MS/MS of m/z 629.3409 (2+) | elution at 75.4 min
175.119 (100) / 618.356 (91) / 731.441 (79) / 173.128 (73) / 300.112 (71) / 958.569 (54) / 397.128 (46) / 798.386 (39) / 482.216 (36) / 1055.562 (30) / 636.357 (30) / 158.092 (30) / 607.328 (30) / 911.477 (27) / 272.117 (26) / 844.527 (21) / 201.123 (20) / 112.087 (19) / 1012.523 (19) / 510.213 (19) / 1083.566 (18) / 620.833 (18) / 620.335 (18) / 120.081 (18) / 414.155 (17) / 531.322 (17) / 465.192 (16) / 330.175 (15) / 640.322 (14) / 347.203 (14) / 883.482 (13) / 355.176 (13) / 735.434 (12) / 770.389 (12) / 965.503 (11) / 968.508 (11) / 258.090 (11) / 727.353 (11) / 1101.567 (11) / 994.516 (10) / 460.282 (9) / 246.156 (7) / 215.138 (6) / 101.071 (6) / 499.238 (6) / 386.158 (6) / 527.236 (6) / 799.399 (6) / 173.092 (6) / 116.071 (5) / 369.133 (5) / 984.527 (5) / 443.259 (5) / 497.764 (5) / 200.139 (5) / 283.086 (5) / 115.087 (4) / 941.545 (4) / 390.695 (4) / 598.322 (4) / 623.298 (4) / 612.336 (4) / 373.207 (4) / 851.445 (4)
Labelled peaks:
mz,ion
175.119,y1
246.156,y2
347.203,y3
460.282,y4
531.322,y5
618.356,y6
731.441,y7
844.527,y8
958.569,y9
300.112,b2
414.155,b3
527.236,b4
640.322,b5
727.353,b6
798.386,b7
911.477,b8
1012.523,b9
1083.566,b10
158.092,y1-NH3
330.175,y3-NH3
443.259,y4-NH3
941.545,y9-NH3
283.086,b2-NH3
397.128,b3-NH3
510.213,b4-NH3
623.298,b5-NH3
355.176,b6-H2O²⁺
390.695,b7-H2O²⁺
994.516,b9-H2O
497.764,b9-H2O²⁺
272.117,a2
386.158,a3
883.482,a8
984.527,a9
1055.562,a10
620.335,prec-H2O²⁺
173.092,internal TA
173.128,internal IS-CO
201.123,internal IS
215.138,internal LT
373.207,internal SALT
112.087,immonium R-NH3
620.833,prec-H2O²⁺ iso1
Ranked matches:
  C[+39.9949]RNIISALTAR - moderate

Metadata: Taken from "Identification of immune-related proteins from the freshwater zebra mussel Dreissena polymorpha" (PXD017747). The material is from Dreissena polymorpha. enzyme=trypsin. MS/MS acquired on Q Exactive HF.